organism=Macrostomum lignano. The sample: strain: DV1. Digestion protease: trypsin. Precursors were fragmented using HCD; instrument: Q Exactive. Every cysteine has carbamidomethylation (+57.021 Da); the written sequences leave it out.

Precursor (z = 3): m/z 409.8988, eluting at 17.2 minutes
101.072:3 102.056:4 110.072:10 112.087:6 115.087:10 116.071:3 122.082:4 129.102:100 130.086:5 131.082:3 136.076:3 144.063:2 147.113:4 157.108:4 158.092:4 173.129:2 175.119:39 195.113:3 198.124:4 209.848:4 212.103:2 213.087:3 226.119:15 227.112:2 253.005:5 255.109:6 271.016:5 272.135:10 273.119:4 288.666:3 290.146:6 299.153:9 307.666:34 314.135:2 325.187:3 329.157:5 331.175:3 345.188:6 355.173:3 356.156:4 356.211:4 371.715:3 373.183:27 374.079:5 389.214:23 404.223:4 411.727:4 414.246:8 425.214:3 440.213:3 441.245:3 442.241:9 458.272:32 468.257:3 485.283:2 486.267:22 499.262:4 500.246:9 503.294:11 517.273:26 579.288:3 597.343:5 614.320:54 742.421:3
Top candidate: RDTIKPQVDR [99%]
Molecular formula: C51H90N18O17
Bonds covered: 8 of 9
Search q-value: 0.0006
Precursor neutral mass: 1226.675 Da
Residues whose order the peaks leave open: R1-D2
Ion assignments: 101.072 [imm Q], 112.087 [imm R-NH3], 157.108 [y1-H2O], 158.092 [y1-NH3], 175.119 [y1], 195.113 [y3 2+], 198.124 [int PQ-CO], 226.119 [int PQ], 255.109 [b2-NH3], 272.135 [b2], 273.119 [y2-NH3], 290.146 [y2], 299.153 [y5-NH3 2+], 307.666 [y5 2+], 325.187 [int PQV], 345.188 [a3], 355.173 [b3-H2O], 356.156 [b3-NH3], 356.211 [b6 2+], 371.715 [y6 2+], 373.183 [b3], 389.214 [y3], 404.223 [precursor-NH3 3+], 411.727 [b7-NH3 2+], 440.213 [int PQVD], 458.272 [a4], 468.257 [b4-H2O], 486.267 [b4], 499.262 [y4-H2O], 500.246 [y4-NH3], 517.273 [y4], 614.320 [y5], 742.421 [y6]